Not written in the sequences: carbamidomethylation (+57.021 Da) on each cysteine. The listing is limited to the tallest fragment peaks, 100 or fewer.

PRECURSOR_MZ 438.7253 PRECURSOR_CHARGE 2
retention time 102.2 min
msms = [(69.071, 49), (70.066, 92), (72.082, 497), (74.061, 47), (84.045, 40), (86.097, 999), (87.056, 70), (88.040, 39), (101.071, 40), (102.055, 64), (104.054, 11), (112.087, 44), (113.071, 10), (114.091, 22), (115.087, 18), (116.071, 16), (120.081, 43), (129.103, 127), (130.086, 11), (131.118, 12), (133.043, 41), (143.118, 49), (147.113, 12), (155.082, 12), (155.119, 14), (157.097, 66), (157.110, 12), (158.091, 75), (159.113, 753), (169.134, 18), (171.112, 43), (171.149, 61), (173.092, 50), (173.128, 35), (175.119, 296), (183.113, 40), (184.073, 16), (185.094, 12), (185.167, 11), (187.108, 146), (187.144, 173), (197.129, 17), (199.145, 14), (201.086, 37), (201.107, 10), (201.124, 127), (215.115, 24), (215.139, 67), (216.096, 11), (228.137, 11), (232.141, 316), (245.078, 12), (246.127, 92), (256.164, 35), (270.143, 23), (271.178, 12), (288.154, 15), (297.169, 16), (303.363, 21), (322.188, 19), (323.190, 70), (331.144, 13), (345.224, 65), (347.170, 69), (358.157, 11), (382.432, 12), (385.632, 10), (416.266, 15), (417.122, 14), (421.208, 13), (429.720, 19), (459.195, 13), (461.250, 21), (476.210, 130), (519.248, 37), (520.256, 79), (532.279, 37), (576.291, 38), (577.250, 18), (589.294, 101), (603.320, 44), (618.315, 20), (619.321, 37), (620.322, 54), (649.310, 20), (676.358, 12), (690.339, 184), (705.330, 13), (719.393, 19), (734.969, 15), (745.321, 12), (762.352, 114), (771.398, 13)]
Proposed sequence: SVTLEDGR
Probability: 0.99
Molecular formula: C35H61N11O15
Theoretical neutral mass: 875.4349 Da
Error: +1.4 ppm
Backbone bonds with an ion: 6 of 7
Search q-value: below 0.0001
Species: Felis catus
Identified fragments: 175.119 is y1; 232.141 is y2; 347.170 is y3; 476.210 is y4; 589.294 is y5; 690.339 is y6; 187.108 is b2; 288.154 is b3; 157.110 is y1-H2O; 158.091 is y1-NH3; 215.115 is y2-NH3; 771.398 is y7-H2O; 270.143 is b3-H2O; 159.113 is a2; 429.720 is p-H2O++; 173.128 is int(VT-CO); 183.113 is int(VT-H2O); 187.144 is int(TL-CO); 197.129 is int(TL-H2O); 201.124 is int(VT); 215.139 is int(TL); 245.078 is int(ED); 72.082 is immonium V; 74.061 is immonium T; 84.045 is immonium E-H2O; 86.097 is immonium L/I; 88.040 is immonium D; 102.055 is immonium E; 112.087 is immonium R-NH3

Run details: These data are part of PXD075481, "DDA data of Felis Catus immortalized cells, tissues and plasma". The sample originates from Felis catus. Recorded for this sample: material: brain tissue; health: healthy. The enzyme used for digestion was trypsin. Fragment spectra were generated by HCD and measured on Q Exactive HF.